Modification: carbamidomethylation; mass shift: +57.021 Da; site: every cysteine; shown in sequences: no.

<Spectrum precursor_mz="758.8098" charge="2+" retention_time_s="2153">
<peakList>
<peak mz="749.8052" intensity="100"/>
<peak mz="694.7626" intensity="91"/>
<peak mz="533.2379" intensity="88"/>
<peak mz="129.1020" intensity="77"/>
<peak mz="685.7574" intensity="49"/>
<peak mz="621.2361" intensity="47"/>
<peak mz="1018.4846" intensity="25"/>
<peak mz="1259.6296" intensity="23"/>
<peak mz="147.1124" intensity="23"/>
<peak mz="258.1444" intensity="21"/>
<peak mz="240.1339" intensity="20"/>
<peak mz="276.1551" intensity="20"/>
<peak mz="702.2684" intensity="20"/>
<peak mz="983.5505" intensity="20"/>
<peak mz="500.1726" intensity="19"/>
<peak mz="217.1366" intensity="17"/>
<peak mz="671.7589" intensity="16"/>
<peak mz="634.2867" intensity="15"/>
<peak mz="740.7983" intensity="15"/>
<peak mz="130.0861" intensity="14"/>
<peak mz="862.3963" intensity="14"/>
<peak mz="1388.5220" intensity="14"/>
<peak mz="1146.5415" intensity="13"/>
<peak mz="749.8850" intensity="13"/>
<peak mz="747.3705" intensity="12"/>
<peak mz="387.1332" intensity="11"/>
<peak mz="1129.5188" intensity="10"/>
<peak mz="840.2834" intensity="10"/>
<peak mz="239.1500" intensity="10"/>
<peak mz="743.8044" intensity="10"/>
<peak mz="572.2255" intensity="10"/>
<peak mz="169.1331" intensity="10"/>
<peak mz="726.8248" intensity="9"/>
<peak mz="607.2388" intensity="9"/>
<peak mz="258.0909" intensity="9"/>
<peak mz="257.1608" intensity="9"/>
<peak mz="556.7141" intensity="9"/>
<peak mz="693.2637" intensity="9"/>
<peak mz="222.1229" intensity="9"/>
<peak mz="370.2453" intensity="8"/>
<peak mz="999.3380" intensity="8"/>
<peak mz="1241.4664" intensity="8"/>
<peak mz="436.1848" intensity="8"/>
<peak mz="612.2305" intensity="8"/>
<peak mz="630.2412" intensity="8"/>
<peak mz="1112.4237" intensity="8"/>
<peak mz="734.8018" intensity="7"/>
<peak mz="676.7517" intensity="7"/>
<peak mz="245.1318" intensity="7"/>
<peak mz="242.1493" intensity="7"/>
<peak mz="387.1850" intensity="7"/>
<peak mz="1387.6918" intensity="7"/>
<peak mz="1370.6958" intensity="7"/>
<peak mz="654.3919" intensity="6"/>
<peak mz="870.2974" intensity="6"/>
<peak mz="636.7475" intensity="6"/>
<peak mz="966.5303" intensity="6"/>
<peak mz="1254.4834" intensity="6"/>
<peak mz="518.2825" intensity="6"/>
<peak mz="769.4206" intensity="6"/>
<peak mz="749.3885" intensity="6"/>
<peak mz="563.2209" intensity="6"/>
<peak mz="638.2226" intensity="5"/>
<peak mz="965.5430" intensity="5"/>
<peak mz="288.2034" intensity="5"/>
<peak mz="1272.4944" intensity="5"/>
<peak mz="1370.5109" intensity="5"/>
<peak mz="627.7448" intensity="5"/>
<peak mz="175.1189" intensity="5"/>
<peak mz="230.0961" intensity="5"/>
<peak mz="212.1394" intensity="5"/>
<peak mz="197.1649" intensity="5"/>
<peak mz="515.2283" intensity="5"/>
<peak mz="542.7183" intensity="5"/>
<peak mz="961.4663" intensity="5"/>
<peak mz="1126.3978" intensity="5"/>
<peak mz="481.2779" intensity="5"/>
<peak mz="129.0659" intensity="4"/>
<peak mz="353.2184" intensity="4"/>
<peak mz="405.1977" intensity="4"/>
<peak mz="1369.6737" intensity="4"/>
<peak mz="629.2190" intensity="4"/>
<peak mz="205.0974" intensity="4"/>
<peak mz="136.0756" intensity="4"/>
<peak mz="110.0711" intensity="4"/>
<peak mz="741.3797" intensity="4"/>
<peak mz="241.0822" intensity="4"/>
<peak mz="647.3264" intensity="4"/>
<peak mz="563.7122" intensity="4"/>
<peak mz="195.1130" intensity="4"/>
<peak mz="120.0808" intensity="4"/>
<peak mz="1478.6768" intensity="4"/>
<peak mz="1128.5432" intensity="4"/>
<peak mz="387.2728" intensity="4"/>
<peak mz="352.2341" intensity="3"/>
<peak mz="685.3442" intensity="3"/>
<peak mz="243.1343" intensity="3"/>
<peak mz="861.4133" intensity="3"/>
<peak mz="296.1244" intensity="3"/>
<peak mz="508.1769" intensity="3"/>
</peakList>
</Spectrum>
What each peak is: 147.1124 y1+ +K, 276.1551 y2+ +E, 405.1977 y3+ +E, 518.2825 y4+ +L, 647.3264 y5+ +E, 572.2255 y9++, 1272.4944 y10+ +E, 636.7475 y10++, 702.2684 y11++ +M, 245.1318 b2+ +IM, 870.2974 b7+, 999.3380 b8+ +E, 1112.4237 b9+ +L, 1241.4664 b10+ +E, 1370.5109 b11+ +E, 129.1020 y1-H2O+, 130.0861 y1-NH3+, 258.1444 y2-H2O+, 387.1850 y3-H2O+, 563.2209 y9-H2O++, 563.7122 y9-NH3++, 1254.4834 y10-H2O+, 627.7448 y10-H2O++, 693.2637 y11-H2O++, 217.1366 a2+, 749.8052 precursor-H2O++
What it could be:
* IMENQSEELEEK + a calcium ion in place of two protons (+37.947 Da) (site open): highly likely, 90%
Observed mass: 1515.605 Da

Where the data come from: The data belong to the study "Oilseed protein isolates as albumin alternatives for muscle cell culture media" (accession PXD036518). Alkaline extraction (pH 12.5), acid precipitation (pH 4.5), resolubilization at pH 7.2, 3 kDa ultrafiltration; DTT/IAA, S-trap trypsin digestion; nanoLC C18 100-min gradient, Orbitrap Exploris 480 DDA. Recorded for this sample: organism: Glycine max; material: soybean protein isolate; extract: alkaline extraction, acid precipitation, soluble at pH 7.2, ultrafiltration 3 kDa. The protein sample was treated with trypsin for digestion. Mass spectrometer Orbitrap Exploris 480, fragmentation HCD.